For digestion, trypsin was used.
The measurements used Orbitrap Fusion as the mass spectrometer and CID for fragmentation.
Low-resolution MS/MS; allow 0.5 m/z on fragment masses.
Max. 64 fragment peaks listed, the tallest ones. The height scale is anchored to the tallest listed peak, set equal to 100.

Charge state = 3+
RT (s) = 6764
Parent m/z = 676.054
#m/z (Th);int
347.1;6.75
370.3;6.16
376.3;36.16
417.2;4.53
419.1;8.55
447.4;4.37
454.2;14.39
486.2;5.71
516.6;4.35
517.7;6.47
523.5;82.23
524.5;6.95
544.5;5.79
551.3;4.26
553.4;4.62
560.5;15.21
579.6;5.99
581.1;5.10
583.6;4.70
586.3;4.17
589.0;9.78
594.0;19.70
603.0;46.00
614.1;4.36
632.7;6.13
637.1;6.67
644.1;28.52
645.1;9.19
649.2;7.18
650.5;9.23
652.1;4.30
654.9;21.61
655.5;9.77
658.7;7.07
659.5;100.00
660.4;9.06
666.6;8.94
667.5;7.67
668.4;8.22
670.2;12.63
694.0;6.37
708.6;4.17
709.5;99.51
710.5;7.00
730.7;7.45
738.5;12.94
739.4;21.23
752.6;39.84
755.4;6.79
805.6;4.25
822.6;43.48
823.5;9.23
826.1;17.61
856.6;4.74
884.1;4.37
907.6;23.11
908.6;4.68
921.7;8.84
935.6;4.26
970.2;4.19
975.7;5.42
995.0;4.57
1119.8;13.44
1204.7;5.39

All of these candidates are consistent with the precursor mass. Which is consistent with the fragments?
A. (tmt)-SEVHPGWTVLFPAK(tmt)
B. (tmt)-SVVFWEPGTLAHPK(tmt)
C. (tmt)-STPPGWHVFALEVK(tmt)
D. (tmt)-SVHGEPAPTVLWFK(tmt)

D, i.e. (tmt)-SVHGEPAPTVLWFK(tmt).

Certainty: very strong
Peak annotations:
y1+ 376.3
y2+ 523.5
y3+ 709.5
y4+ 822.6
y5+ 921.7
y7+ 1119.8
y7++ 560.5
b5+ 739.4
b5++ 370.3
b6++ 419.1
b7+ 907.6
b7++ 454.2
b10+ 1204.7
b10++ 603.0
b11++ 659.5
b12++ 752.6
b13++ 826.1
b10-H2O++ 594.0
b11-H2O++ 650.5
precursor-H2O+++ 670.2
y2+ 13C 524.5
y3+ 13C 710.5
y4+ 13C 823.5
b7+ 13C 908.6